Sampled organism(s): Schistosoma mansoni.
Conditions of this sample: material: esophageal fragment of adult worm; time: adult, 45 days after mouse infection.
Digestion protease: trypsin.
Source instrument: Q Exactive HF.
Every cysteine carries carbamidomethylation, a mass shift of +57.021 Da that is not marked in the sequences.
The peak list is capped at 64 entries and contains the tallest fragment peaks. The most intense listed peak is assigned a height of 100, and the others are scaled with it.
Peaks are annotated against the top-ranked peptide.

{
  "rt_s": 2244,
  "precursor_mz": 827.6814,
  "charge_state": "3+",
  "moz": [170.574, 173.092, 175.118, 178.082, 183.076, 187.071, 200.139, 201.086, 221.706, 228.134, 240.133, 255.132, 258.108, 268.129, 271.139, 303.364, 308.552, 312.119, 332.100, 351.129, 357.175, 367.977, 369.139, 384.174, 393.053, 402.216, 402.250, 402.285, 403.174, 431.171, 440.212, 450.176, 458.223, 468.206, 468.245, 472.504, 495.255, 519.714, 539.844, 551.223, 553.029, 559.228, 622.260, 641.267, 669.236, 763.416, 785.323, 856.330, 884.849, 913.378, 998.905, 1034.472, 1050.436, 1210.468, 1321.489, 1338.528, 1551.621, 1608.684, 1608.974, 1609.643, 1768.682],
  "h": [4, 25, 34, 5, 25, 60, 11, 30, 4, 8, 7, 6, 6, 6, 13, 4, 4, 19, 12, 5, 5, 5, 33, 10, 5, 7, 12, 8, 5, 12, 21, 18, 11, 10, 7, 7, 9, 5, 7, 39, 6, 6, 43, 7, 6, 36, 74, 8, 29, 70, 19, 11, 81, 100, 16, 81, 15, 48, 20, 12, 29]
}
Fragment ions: 175.12 is y(1), 450.18 is y(3), 551.22 is y(4), 622.26 is y(5), 785.32 is y(6), 913.38 is y(7), 1050.44 is y(8), 1210.47 is y(9), 1338.53 is y(10), 1768.68 is y(14), 884.85 is y(14)++, 201.09 is b(2), 183.08 is b(2)-H2O, 312.12 is b(3)-H2O, 369.14 is b(4)-H2O, 468.21 is b(5)-H2O, 173.09 is a(2), 187.07 is int. EG, 200.14 is int. NL-CO, 228.13 is int. NL, 258.11 is int. AEG, 271.14 is int. GVN, 332.10 is int. CGN, 357.18 is int. AEGV, 431.17 is int. CGNV
Ranking:
* EAEGVNLCGNVQCHQYATCDR (confident)
Modified residues: only the fixed ones; Precursor mass error: -1.8 ppm; Explained intensity: 70%; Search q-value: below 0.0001; Order taken from the database: E1-A2, E3-L7, C8-V11, C19-D20